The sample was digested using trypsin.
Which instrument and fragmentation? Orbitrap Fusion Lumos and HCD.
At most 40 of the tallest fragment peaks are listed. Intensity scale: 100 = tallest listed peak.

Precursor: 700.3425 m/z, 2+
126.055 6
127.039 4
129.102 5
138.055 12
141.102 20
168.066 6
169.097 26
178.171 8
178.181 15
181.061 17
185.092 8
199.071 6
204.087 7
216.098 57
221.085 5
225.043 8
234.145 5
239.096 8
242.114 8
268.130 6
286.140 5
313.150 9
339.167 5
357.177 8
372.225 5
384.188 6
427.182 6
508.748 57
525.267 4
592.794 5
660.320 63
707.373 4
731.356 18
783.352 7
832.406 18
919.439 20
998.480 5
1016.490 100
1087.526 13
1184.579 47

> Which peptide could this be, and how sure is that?
SQPAPSTAPAEESK
Est. probability: 0.99
Close rivals: none found

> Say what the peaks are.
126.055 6 unknown
127.039 4 unknown
129.102 5 y1-18
138.055 12 unknown
141.102 20 internal PA-28
168.066 6 unknown
169.097 26 internal PA
178.171 8 unknown
178.181 15 unknown
181.061 17 unknown
185.092 8 internal PS
199.071 6 b2-17
204.087 7 unknown
216.098 57 b2
221.085 5 unknown
225.043 8 unknown
234.145 5 y2
239.096 8 unknown
242.114 8 unknown
268.130 6 internal PST-18
286.140 5 internal PST
313.150 9 b3
339.167 5 unknown
357.177 8 y7-18^2
372.225 5 unknown
384.188 6 b4
427.182 6 internal PAEE
508.748 57 y10^2
525.267 4 internal PAPSTA
592.794 5 y12^2
660.320 63 y6
707.373 4 unknown
731.356 18 y7
783.352 7 unknown
832.406 18 y8
919.439 20 y9
998.480 5 y10-18
1016.490 100 y10
1087.526 13 y11
1184.579 47 y12

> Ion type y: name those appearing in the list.
y2, y6, y7, y8, y9, y10, y11 and y12.

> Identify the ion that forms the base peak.
Identity of m/z 1016.490: y10 - the last 10 residues (PSTAPAEESK), charge 1+.

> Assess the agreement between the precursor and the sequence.
Calc. m/z 700.3386, error +5.5 ppm.